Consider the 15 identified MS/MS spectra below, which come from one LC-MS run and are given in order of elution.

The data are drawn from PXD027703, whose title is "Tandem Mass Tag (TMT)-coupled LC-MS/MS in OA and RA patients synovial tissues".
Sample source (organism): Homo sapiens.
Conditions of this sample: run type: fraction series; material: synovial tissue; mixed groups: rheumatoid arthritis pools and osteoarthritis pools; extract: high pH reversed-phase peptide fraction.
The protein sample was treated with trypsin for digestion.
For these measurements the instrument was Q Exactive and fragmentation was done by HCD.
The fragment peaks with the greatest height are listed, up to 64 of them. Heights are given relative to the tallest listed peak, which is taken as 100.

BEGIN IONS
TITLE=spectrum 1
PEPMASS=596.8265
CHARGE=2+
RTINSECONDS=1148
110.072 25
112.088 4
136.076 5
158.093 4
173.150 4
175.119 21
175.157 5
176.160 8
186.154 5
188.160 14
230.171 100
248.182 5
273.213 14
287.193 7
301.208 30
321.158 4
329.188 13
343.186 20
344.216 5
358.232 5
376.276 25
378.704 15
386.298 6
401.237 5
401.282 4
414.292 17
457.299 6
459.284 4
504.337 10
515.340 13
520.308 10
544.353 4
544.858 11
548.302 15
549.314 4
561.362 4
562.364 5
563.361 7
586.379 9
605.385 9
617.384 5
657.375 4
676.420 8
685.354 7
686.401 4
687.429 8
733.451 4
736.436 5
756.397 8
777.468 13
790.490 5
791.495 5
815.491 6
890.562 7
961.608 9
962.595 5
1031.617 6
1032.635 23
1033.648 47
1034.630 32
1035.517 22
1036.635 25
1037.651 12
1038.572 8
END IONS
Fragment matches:
m/z 110.072: immonium H
m/z 112.088: immonium R-NH3
m/z 136.076: immonium Y
m/z 158.093: y1-NH3
m/z 175.119: y1
m/z 230.171: tag ion
m/z 287.193: b1
m/z 321.158: y2-NH3
m/z 343.186: b4^2
m/z 378.704: b5^2
m/z 401.237: b2
m/z 520.308: a3
m/z 548.302: b3
m/z 756.397: b5
Best match: (+229.16)-GNFHAVYR, probability 0.99
Molecular formula: C52[13C]4H82N15[15N]O13; Calculated mass: 1191.6352 Da; Backbone bonds with an ion: 6 of 7; From protein: Protein S100-A8 (S100A8, P05109)

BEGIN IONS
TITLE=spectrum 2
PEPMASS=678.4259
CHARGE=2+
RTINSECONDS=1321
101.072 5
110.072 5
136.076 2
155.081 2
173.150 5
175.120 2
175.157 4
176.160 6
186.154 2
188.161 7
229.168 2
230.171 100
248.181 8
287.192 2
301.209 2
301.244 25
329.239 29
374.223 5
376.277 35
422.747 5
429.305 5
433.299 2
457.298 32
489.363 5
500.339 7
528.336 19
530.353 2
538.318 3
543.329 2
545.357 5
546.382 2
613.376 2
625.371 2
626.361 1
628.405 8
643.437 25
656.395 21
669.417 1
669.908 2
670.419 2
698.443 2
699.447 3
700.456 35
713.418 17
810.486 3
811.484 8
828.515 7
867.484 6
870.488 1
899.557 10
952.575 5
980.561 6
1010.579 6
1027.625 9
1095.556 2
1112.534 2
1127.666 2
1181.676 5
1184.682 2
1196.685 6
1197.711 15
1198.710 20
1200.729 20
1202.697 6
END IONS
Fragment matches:
m/z 101.072: immonium Q
m/z 155.081: internal GP
m/z 230.171: tag ion
m/z 301.244: a1
m/z 329.239: b1
m/z 376.277: y1
m/z 429.305: a2
m/z 457.298: b2
m/z 489.363: y2
m/z 500.339: a3
m/z 528.336: b3
m/z 546.382: y3
m/z 643.437: y4
m/z 656.395: b4
m/z 669.417: prec-H2O^2
m/z 669.908: prec-NH3^2
m/z 700.456: y5
m/z 713.418: b5
m/z 811.484: y6-NH3
m/z 828.515: y6
m/z 867.484: b7
m/z 899.557: y7
m/z 1010.579: y8-NH3
Best match: (+229.16)-VQAQGPGLK(+229.16), probability 0.99
Molecular formula: C55[13C]8H108N14[15N]2O16; Calculated mass: 1354.8338 Da; Backbone bonds with an ion: 8 of 8; From protein: Filamin-B (FLNB, O75369)

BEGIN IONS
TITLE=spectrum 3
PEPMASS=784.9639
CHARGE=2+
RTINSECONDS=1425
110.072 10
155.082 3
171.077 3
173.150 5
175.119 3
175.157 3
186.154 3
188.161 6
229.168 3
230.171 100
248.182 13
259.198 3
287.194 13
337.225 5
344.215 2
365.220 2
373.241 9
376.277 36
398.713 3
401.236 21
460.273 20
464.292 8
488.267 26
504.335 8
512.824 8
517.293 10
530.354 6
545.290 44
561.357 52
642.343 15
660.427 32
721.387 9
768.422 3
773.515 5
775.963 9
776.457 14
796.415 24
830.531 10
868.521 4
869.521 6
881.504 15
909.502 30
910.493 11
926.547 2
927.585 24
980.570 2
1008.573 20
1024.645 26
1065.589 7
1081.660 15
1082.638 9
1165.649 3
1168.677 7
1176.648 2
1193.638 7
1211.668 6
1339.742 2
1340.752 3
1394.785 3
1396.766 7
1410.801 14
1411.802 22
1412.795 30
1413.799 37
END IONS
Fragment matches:
m/z 155.082: internal GP
m/z 230.171: tag ion
m/z 259.198: a1
m/z 287.194: b1
m/z 365.220: internal PPGI
m/z 373.241: a2
m/z 376.277: y1
m/z 401.236: b2
m/z 460.273: a3
m/z 464.292: y7^2
m/z 488.267: b3
m/z 504.335: y2
m/z 512.824: y8^2
m/z 517.293: a4
m/z 545.290: b4
m/z 561.357: y3
m/z 642.343: b5
m/z 660.427: y4
m/z 721.387: b6-H2O
m/z 768.422: a7
m/z 773.515: y5
m/z 775.963: prec-H2O^2
m/z 776.457: prec-NH3^2
m/z 796.415: b7
m/z 830.531: y6
m/z 881.504: a8
m/z 909.502: b8
m/z 927.585: y7
m/z 980.570: a9
m/z 1008.573: b9
m/z 1024.645: y8
m/z 1065.589: b10
m/z 1081.660: y9
m/z 1165.649: a11
m/z 1193.638: b11
Best match: (+229.16)-GNSGPPGIVGQK(+229.16), probability 0.99
Molecular formula: C63[13C]8H119N17[15N]2O20; Calculated mass: 1567.9088 Da; Backbone bonds with an ion: 11 of 11; From protein: Collagen alpha-3(VI) chain (COL6A3, P12111)

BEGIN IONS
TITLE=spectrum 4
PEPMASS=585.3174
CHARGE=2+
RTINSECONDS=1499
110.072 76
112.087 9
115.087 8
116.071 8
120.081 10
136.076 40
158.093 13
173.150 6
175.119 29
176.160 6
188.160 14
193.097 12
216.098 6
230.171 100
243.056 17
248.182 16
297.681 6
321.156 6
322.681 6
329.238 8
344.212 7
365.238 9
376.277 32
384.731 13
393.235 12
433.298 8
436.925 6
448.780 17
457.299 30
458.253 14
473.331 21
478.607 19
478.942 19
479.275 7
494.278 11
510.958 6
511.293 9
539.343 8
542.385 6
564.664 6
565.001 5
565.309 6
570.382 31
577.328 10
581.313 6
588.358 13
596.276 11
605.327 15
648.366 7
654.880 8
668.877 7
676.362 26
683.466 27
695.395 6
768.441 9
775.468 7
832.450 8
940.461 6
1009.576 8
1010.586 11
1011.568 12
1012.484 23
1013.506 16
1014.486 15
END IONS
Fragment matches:
m/z 112.087: immonium R-NH3
m/z 120.081: immonium F
m/z 136.076: immonium Y
m/z 158.093: y1-NH3
m/z 175.119: y1
m/z 230.171: tag ion
m/z 321.156: y2-NH3
m/z 344.212: b1
m/z 458.253: b2
m/z 494.278: y4
m/z 565.309: y5
m/z 577.328: a3
m/z 605.327: b3
m/z 648.366: a4
m/z 676.362: b4
m/z 832.450: b6
Best match: (+229.16)-NNFAVGYR, probability 0.99
Molecular formula: C50[13C]4H81N14[15N]O14; Calculated mass: 1168.6192 Da; Backbone bonds with an ion: 6 of 7; From protein: Non-selective voltage-gated ion channel VDAC2 (VDAC2, P45880)

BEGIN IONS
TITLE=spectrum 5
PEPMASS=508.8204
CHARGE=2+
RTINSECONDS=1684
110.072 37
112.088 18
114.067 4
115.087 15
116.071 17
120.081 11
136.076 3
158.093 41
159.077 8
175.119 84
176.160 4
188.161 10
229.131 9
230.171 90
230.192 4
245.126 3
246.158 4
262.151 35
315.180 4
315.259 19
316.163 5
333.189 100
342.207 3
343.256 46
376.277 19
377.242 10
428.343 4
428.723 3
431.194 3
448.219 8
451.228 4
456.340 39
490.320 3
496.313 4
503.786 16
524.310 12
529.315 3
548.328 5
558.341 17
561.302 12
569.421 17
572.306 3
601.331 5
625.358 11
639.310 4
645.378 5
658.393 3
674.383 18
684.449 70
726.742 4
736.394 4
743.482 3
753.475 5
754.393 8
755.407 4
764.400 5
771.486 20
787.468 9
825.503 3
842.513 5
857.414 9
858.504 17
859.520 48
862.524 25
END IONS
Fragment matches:
m/z 112.088: immonium R-NH3
m/z 158.093: y1-NH3
m/z 159.077: internal SA
m/z 175.119: y1
m/z 229.131: y2-NH3
m/z 230.171: tag ion
m/z 246.158: y2
m/z 315.180: y3-H2O
m/z 315.259: a1
m/z 316.163: y3-NH3
m/z 333.189: y3
m/z 343.256: b1
m/z 428.343: a2
m/z 431.194: y4-NH3
m/z 448.219: y4
m/z 456.340: b2
m/z 561.302: y5
m/z 569.421: b3
m/z 674.383: y6
m/z 684.449: b4
m/z 753.475: b5-H2O
m/z 771.486: b5
m/z 842.513: b6
Best match: (+229.16)-LILDSAR, probability 0.99
Molecular formula: C42[13C]4H82N11[15N]O13; Calculated mass: 1015.6229 Da; Backbone bonds with an ion: 6 of 6; From protein: Transketolase (TKT, P29401)

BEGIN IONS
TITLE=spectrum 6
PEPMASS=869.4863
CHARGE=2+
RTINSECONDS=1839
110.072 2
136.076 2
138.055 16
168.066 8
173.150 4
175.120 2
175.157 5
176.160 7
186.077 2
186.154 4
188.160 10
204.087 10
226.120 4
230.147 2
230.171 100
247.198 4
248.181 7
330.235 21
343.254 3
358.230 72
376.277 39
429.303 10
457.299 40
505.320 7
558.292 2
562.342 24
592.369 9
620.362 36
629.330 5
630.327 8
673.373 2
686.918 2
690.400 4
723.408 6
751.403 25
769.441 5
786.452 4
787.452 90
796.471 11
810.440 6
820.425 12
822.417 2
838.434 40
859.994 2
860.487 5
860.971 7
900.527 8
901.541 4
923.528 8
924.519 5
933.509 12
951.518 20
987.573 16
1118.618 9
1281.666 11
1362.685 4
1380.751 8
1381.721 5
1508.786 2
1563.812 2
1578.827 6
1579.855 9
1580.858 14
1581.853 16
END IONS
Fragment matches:
m/z 136.076: immonium Y
m/z 226.120: internal PQ
m/z 230.171: tag ion
m/z 330.235: a1
m/z 358.230: b1
m/z 376.277: y1
m/z 429.303: a2
m/z 457.299: b2
m/z 505.320: y2
m/z 562.342: y3
m/z 592.369: a3
m/z 620.362: b3
m/z 673.373: y4-NH3
m/z 690.400: y4
m/z 723.408: a4
m/z 751.403: b4
m/z 769.441: y5-H2O
m/z 787.452: y5
m/z 810.440: a5
m/z 820.425: b5-H2O
m/z 838.434: b5
m/z 860.487: prec-H2O^2
m/z 860.971: prec-NH3^2
m/z 923.528: a6
m/z 933.509: b6-H2O
m/z 951.518: b6
m/z 987.573: y7
m/z 1118.618: y8
m/z 1281.666: y9
m/z 1362.685: b10
m/z 1380.751: y10
Best match: (+229.16)-QVYMSLPQGEK(+229.16), probability 0.99
Molecular formula: C72[13C]8H130N16[15N]2O22S; Calculated mass: 1736.9537 Da; Backbone bonds with an ion: 10 of 10; From protein: Glutamine synthetase (GLUL, P15104)

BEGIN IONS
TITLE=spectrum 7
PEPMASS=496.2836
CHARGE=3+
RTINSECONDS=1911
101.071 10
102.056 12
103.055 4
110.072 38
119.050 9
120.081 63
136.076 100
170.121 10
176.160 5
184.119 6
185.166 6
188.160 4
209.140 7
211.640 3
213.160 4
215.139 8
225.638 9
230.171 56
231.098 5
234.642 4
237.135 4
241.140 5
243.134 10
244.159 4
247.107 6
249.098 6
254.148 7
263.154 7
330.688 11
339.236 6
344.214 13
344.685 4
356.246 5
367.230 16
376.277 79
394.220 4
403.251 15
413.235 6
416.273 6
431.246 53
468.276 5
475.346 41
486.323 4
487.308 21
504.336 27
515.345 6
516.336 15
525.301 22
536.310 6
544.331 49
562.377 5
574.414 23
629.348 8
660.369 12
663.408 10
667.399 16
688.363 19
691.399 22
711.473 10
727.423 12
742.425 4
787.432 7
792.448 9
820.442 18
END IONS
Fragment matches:
m/z 101.071: immonium Q
m/z 102.056: immonium E
m/z 120.081: immonium F
m/z 136.076: immonium Y
m/z 230.171: tag ion
m/z 244.159: y2-NH3^2
m/z 344.214: b1
m/z 376.277: y1
m/z 403.251: a2
m/z 413.235: b2-H2O
m/z 431.246: b2
m/z 486.323: y2-H2O
m/z 487.308: y2-NH3
m/z 504.336: y2
m/z 516.336: a3
m/z 544.331: b3
m/z 663.408: a4
m/z 667.399: y3
m/z 691.399: b4
m/z 792.448: a5
m/z 820.442: b5
Best match: (+229.16)-NSLFEYQK(+229.16), probability 0.99
Molecular formula: C63[13C]8H109N13[15N]2O19; Calculated mass: 1485.8233 Da; Backbone bonds with an ion: 7 of 7; From protein: Fibrinogen alpha chain (FGA, P02671)
Looks chimeric with: (+229.16)-HTGYVIELQHVVK(+229.16), charge 4, m/z 496.05; its peaks: b2 468.276, y2 475.346, b3 525.301, y3 574.414, b4 688.363, y4 711.473, b5 787.432

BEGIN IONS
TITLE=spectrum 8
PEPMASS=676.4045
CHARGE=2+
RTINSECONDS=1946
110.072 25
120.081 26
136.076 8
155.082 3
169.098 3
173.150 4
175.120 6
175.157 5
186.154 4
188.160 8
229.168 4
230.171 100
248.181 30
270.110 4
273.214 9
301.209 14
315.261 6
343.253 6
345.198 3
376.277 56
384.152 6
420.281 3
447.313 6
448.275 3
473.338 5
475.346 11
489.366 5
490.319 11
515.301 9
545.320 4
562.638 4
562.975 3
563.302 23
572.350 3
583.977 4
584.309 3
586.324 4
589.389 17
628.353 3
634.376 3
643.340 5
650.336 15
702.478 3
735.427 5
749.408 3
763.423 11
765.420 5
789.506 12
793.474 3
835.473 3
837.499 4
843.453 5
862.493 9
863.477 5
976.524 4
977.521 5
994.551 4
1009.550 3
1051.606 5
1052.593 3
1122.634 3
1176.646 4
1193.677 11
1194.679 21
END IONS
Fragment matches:
m/z 120.081: immonium F
m/z 230.171: tag ion
m/z 273.214: a1
m/z 301.209: b1
m/z 376.277: y1
m/z 420.281: a2
m/z 448.275: b2
m/z 490.319: y2
m/z 563.302: b3
m/z 572.350: y3-NH3
m/z 589.389: y3
m/z 650.336: b4
m/z 702.478: y4
m/z 735.427: a5
m/z 763.423: b5
m/z 789.506: y5
m/z 862.493: b6
m/z 976.524: b7
m/z 1051.606: y7
Best match: (+229.16)-AFDSIVNK(+229.16), probability 0.99
Molecular formula: C56[13C]8H104N12[15N]2O17; Calculated mass: 1350.7913 Da; Backbone bonds with an ion: 7 of 7; From protein: Dedicator of cytokinesis protein 8 (DOCK8, Q8NF50)

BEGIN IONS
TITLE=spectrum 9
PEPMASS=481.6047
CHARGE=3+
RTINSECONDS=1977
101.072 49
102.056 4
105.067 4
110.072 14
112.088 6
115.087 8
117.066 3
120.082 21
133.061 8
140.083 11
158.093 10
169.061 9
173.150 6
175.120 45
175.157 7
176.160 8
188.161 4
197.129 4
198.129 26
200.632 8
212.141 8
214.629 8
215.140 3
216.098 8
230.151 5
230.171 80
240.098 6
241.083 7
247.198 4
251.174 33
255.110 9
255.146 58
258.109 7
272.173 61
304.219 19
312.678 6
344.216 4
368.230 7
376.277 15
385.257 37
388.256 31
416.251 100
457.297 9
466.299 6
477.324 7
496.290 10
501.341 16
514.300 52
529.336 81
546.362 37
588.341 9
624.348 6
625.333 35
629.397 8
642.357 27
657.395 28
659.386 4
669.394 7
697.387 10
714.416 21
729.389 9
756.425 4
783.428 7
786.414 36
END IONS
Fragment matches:
m/z 101.072: immonium Q
m/z 102.056: immonium E
m/z 112.088: immonium R-NH3
m/z 158.093: y1-NH3
m/z 175.120: y1
m/z 216.098: internal SQ
m/z 230.171: tag ion
m/z 240.098: internal QE-H2O
m/z 255.146: y2-NH3
m/z 258.109: internal QE
m/z 272.173: y2
m/z 312.678: y5-H2O^2
m/z 368.230: y3-NH3
m/z 385.257: y3
m/z 388.256: a1
m/z 416.251: b1
m/z 496.290: y4-H2O
m/z 501.341: a2
m/z 514.300: y4
m/z 529.336: b2
m/z 624.348: y5-H2O
m/z 625.333: y5-NH3
m/z 629.397: a3
m/z 642.357: y5
m/z 657.395: b3
m/z 697.387: b4-NH3
m/z 714.416: b4
m/z 729.389: y6
m/z 786.414: y7
Best match: (+229.16)-WLQGSQELPR, probability 0.99
Molecular formula: C62[13C]4H104N17[15N]O18; Calculated mass: 1441.7881 Da; Backbone bonds with an ion: 9 of 9

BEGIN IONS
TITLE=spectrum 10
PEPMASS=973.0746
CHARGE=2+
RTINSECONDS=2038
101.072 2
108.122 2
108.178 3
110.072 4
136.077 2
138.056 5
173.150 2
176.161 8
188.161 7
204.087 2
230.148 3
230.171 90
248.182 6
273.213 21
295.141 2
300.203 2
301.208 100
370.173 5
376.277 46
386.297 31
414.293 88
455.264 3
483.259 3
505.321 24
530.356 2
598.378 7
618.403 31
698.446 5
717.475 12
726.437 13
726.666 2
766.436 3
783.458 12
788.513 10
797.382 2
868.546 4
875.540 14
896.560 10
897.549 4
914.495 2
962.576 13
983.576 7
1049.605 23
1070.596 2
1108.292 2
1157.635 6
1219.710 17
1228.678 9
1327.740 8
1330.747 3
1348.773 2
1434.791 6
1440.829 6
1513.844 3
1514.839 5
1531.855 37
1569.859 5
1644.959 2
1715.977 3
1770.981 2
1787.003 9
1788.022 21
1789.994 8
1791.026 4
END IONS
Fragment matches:
m/z 101.072: immonium Q
m/z 230.171: tag ion
m/z 273.213: a1
m/z 301.208: b1
m/z 370.173: internal PSQG
m/z 376.277: y1
m/z 386.297: a2
m/z 414.293: b2
m/z 483.259: internal PSQGL
m/z 505.321: y2
m/z 598.378: b4
m/z 618.403: y3
m/z 698.446: a5
m/z 717.475: y4
m/z 726.437: b5
m/z 766.436: y13^2
m/z 783.458: b6
m/z 788.513: y5
m/z 875.540: y6
m/z 962.576: y7
m/z 983.576: b8
m/z 1049.605: y8
m/z 1070.596: b9
m/z 1157.635: b10
m/z 1219.710: y10
m/z 1228.678: b11
m/z 1327.740: b12
m/z 1330.747: y11-NH3
m/z 1434.791: y12
m/z 1440.829: b13
m/z 1513.844: y13-H2O
m/z 1514.839: y13-NH3
m/z 1531.855: y13
m/z 1569.859: b14
Best match: (+229.16)-ALPSQGLSSSAVLEK(+229.16), probability 0.99
Molecular formula: C80[13C]8H151N19[15N]2O27; Calculated mass: 1944.1297 Da; Backbone bonds with an ion: 14 of 14; From protein: Sphingosine-1-phosphate lyase 1 (SGPL1, O95470)

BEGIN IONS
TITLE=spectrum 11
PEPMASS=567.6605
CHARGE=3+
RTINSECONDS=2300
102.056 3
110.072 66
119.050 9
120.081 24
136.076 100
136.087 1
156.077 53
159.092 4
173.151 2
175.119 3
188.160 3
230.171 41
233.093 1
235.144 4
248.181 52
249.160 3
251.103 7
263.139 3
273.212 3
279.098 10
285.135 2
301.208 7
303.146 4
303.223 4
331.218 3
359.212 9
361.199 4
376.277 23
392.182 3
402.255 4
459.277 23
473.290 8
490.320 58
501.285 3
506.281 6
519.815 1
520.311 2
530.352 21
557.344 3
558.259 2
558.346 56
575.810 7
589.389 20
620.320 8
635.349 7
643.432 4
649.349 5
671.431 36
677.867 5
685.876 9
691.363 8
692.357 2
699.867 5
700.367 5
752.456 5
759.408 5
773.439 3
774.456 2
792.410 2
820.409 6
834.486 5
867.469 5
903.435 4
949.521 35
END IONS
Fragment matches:
m/z 136.076: immonium Y
m/z 230.171: tag ion
m/z 235.144: internal YV-CO
m/z 251.103: internal YD-CO
m/z 263.139: internal YV
m/z 273.212: a1
m/z 279.098: internal YD
m/z 301.208: b1
m/z 376.277: y1
m/z 392.182: internal LYD
m/z 402.255: b2
m/z 459.277: b3
m/z 473.290: y2-NH3
m/z 490.320: y2
m/z 530.352: a4
m/z 558.346: b4
m/z 589.389: y3
m/z 643.432: a5
m/z 671.431: b5
m/z 752.456: y4
m/z 834.486: b6
m/z 949.521: b7
Best match: (+229.16)-ATGVLYDYVNK(+229.16), probability 0.99
Molecular formula: C73[13C]8H127N15[15N]2O22; Calculated mass: 1699.9551 Da; Backbone bonds with an ion: 10 of 10; From protein: Apolipoprotein B-100 (APOB, P04114)

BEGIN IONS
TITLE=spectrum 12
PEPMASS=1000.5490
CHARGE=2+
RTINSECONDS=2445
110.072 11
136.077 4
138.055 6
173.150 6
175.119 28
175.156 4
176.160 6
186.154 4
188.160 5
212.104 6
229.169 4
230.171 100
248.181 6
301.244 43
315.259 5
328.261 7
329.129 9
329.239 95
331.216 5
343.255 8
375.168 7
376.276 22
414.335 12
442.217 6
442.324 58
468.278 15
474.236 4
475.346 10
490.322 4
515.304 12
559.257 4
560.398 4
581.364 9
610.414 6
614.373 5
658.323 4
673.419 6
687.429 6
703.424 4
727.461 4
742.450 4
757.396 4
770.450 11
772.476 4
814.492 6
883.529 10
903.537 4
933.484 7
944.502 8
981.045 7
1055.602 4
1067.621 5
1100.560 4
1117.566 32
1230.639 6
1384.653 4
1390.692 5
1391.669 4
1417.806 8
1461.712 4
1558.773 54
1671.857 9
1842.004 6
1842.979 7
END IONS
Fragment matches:
m/z 136.077: immonium Y
m/z 175.119: y1
m/z 212.104: internal PN
m/z 230.171: tag ion
m/z 301.244: a1
m/z 329.129: internal PAC(+57.02)
m/z 329.239: b1
m/z 375.168: internal PNY
m/z 442.324: b2
m/z 474.236: internal PNYV
m/z 559.257: internal PSPNY
m/z 610.414: b4
m/z 658.323: internal PSPNYV
m/z 742.450: a5
m/z 770.450: b5
m/z 883.529: b6
m/z 933.484: y8
m/z 1067.621: b8
m/z 1117.566: y10
m/z 1390.692: y12
m/z 1461.712: y13
m/z 1558.773: y14
m/z 1671.857: y15
Best match: (+229.16)-VIPAC(+57.02)LPSPNYVVADR, probability 0.99
Molecular formula: C87[13C]4H147N22[15N]O25S; Calculated mass: 1999.0764 Da; Backbone bonds with an ion: 8 of 15; From protein: Plasminogen (PLG, P00747)

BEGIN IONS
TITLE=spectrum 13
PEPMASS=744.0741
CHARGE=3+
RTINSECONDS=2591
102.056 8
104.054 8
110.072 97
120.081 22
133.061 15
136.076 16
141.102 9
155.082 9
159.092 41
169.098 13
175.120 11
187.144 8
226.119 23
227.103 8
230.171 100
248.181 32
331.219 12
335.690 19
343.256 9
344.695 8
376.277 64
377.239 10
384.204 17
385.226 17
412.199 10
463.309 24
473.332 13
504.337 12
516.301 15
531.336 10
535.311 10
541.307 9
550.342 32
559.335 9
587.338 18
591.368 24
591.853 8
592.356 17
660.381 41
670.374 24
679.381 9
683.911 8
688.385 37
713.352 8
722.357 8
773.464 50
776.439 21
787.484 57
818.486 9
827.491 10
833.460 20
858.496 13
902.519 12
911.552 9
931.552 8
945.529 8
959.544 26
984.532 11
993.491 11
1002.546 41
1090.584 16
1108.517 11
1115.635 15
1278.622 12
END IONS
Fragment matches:
m/z 102.056: immonium E
m/z 104.054: immonium M
m/z 110.072: immonium H
m/z 159.092: immonium W
m/z 230.171: tag ion
m/z 331.219: b1
m/z 376.277: y1
m/z 504.337: y2
m/z 531.336: b3
m/z 591.368: y3
m/z 660.381: b4
m/z 713.352: b10-H2O^2
m/z 722.357: b10^2
m/z 773.464: b5
m/z 787.484: y5
m/z 902.519: y6
m/z 931.552: a6
m/z 959.544: b6
m/z 1090.584: b7
Best match: (+229.16)-TSLELWMHTDPVSQK(+229.16), probability 0.99
Molecular formula: C94[13C]8H162N22[15N]2O29S; Calculated mass: 2229.1869 Da; Backbone bonds with an ion: 11 of 14; From protein: Nicastrin (NCSTN, Q92542)

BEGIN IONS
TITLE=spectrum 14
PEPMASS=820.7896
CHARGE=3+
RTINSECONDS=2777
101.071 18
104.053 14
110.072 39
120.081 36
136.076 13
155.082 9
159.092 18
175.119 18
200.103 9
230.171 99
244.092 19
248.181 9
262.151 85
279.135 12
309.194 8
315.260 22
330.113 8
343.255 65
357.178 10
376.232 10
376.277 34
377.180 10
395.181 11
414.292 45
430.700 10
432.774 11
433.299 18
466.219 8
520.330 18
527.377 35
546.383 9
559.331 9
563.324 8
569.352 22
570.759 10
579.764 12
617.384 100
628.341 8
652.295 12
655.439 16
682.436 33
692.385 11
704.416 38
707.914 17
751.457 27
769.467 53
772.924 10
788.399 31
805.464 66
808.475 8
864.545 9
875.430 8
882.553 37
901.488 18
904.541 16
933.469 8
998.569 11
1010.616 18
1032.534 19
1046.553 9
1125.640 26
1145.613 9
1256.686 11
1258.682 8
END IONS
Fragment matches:
m/z 101.071: immonium Q
m/z 104.053: immonium M
m/z 200.103: internal AQ
m/z 230.171: tag ion
m/z 244.092: internal QD
m/z 309.194: y4^2
m/z 315.260: a1
m/z 343.255: b1
m/z 357.178: internal IQD
m/z 376.277: y1
m/z 433.299: y2
m/z 520.330: y3
m/z 569.352: b3
m/z 617.384: y4
m/z 682.436: b4
m/z 704.416: y5
m/z 751.457: b5-H2O
m/z 769.467: b5
m/z 805.464: y6
m/z 864.545: b6-H2O
m/z 882.553: b6
m/z 904.541: y7
m/z 1010.616: b7
m/z 1125.640: b8
m/z 1256.686: b9
Best match: (+229.16)-IPEISIQDMTAQVTSPSGK(+229.16), probability 0.99
Molecular formula: C101[13C]8H184N24[15N]2O35S; Calculated mass: 2459.3347 Da; Backbone bonds with an ion: 15 of 18; From protein: Filamin-A (FLNA, P21333)

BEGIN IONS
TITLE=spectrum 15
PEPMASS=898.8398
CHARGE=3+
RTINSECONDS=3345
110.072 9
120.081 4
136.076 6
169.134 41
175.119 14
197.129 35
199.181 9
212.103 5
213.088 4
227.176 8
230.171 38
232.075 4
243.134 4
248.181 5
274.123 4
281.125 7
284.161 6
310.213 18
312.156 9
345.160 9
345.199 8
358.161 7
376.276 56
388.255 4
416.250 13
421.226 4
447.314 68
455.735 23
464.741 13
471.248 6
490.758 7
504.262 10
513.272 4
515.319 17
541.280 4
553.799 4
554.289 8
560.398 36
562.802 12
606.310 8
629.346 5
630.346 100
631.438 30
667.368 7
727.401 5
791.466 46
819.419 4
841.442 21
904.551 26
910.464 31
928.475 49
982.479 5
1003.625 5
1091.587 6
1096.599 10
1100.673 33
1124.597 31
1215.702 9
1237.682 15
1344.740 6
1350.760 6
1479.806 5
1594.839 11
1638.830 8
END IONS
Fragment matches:
m/z 169.134: internal PV-CO
m/z 197.129: internal PV
m/z 199.181: internal LL-CO
m/z 212.103: internal PN
m/z 213.088: internal DP
m/z 227.176: internal LL
m/z 230.171: tag ion
m/z 232.075: internal C(+57.02)A
m/z 243.134: internal LE
m/z 274.123: internal LC(+57.02)
m/z 284.161: internal SPV
m/z 310.213: internal PVL
m/z 312.156: internal VDP
m/z 345.160: internal LC(+57.02)A
m/z 358.161: internal LED
m/z 376.276: y1
m/z 388.255: a1
m/z 416.250: b1
m/z 447.314: y2
m/z 471.248: internal LLED
m/z 515.319: b2
m/z 541.280: internal PVLC(+57.02)A
m/z 560.398: y3
m/z 630.346: b3
m/z 631.438: y4
m/z 667.368: internal PVLLED
m/z 727.401: b4
m/z 791.466: y5
m/z 841.442: b5
m/z 904.551: y6
m/z 910.464: b6-H2O
m/z 928.475: b6
m/z 1003.625: y7
m/z 1096.599: a8
m/z 1100.673: y8
m/z 1124.597: b8
m/z 1215.702: y9
m/z 1237.682: b9
m/z 1344.740: y10
m/z 1350.760: b10
m/z 1479.806: b11
m/z 1594.839: b12
Best match: (+229.16)-WVDPNSPVLLEDPVLC(+57.02)ALAK(+229.16), probability 0.99
Molecular formula: C118[13C]8H202N26[15N]2O34S; Calculated mass: 2693.4868 Da; Backbone bonds with an ion: 18 of 19
Looks chimeric with: (+229.16)-DFNVGGYIQAVLDR, charge 2, m/z 898.48; its peaks: y1 175.119, b3 606.310, b6 819.419, b7 982.479, y10 1091.587